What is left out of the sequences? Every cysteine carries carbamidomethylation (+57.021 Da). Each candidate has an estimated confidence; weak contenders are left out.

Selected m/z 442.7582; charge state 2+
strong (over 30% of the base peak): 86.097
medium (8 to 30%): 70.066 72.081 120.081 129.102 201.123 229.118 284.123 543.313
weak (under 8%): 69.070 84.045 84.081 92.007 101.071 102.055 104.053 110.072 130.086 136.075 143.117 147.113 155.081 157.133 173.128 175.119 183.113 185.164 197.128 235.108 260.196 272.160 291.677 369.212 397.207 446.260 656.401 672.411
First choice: LDIPGEIK
Posterior probability: 0.99
PTMs: none | Chemical formula: C40H69N9O13 | Monoisotopic mass: 883.5015 Da | Precursor error: +0.4 ppm | Matched intensity: 77% | Protein match: Tr-type G domain-containing protein (PANT1444_LOCUS10410, A0A7S0ELL7) | Residues: 369-376 | Protein's organism: Phaeocystis antarctica | Cleavage: one end was not made by the enzyme
Assigned peaks:
imm. L/I: 86.10
y5: 543.31
b2: 229.12
imm. P: 70.07
int PGE: 284.12
y1-H2O: 129.10
a2: 201.12
imm. K-NH3: 84.08
int IPGE: 397.21
y1: 147.11
y2: 260.20
int PG: 155.08
y6: 656.40
y1-NH3: 130.09
imm. E-H2O: 84.05
y4: 446.26
imm. E: 102.06
y5++: 272.16

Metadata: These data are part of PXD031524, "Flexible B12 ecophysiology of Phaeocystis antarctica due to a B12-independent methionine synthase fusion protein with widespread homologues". Origin (species): Phaeocystis antarctica. The digestion used trypsin. What were the spectra measured on? Q Exactive.